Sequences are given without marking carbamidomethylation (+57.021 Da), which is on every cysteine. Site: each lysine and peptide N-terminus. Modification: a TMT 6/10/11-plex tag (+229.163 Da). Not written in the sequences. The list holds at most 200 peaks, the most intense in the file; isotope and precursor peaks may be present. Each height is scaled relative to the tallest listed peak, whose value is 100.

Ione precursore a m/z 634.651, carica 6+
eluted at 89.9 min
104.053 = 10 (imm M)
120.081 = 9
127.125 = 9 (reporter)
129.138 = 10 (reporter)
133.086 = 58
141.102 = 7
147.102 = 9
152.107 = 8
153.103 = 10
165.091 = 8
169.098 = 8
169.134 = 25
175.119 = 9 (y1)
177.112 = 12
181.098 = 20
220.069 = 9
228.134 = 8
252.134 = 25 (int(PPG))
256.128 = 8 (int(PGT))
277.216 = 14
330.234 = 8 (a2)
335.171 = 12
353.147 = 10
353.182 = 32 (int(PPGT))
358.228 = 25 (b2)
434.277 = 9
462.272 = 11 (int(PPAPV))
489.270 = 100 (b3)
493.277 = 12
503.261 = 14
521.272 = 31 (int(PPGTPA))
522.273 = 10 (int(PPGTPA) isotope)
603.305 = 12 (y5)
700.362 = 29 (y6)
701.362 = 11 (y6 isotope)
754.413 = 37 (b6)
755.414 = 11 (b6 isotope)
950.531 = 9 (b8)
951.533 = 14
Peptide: GAMPPAPVPPGTPAPPGPATM(+15.99)MPDGTLGLT(+79.97)PPTTER (prob. 0.40); GAMPPAPVPPGT(+79.97)PAPPGPATMM(+15.99)PDGTLGLTPPTTER (prob. 0.10); GAMPPAPVPPGT(+79.97)PAPPGPATM(+15.99)MPDGTLGLTPPTTER (prob. 0.05)
The fragments leave the site open.
Neutral mass: 3801.862 Da

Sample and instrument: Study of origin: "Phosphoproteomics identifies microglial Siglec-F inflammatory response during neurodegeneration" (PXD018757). Sample source (organism): Mus musculus. Sample details: method: TMT labelled, phosphopeptide enrichment, LC-MS/MS. Protease used: trypsin. Fragment ions were generated by HCD.